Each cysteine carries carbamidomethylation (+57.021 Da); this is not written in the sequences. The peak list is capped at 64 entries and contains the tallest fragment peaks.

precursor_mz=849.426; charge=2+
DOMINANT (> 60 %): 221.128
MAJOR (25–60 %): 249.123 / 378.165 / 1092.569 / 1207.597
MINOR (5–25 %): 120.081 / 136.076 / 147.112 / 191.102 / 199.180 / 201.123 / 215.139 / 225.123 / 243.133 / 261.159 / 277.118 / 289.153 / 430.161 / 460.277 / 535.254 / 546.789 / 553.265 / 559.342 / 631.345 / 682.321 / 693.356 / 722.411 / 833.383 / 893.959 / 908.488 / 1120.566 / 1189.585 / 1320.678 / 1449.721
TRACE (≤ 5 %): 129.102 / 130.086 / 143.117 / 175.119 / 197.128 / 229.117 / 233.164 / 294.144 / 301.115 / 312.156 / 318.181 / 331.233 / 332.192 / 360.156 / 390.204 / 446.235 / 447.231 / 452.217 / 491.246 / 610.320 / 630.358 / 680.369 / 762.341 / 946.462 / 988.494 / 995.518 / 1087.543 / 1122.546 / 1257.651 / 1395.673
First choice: TFELS(fo)PSWYVEALK (probable, 90%)
Modified residues: formylation on S5
Calculated monoisotopic mass: 1696.8348 Da
Explained intensity: 74%
Backbone bonds with an ion: 11 of 13
Ion assignments:
mz,ion
120.081,F immonium
129.102,y1-H2O
130.086,y1-NH3
136.076,Y immonium
147.112,y1
201.123,LS(fo)-CO internal
215.139,EL-CO internal
221.128,a2
225.123,EL-H2O internal
229.117,LS(fo) internal
243.133,EL internal
249.123,b2
277.118,FE internal
331.233,y3
360.156,b3-H2O
378.165,b3
390.204,FEL internal
446.235,y7-NH3(2+)
460.277,y4
491.246,b4
546.789,y9(2+)
559.342,y5
722.411,y6
762.341,PSWYVE internal
908.488,y7
995.518,y8
1092.569,y9
1189.585,y10-H2O
1207.597,y10
1320.678,y11
1449.721,y12

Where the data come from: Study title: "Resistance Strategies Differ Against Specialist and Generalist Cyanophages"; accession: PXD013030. Sample conditions: organism: Synechococcus; treatment: uninfected. Proteolytic enzyme: trypsin. Fragment spectra were generated by HCD and measured on Q Exactive.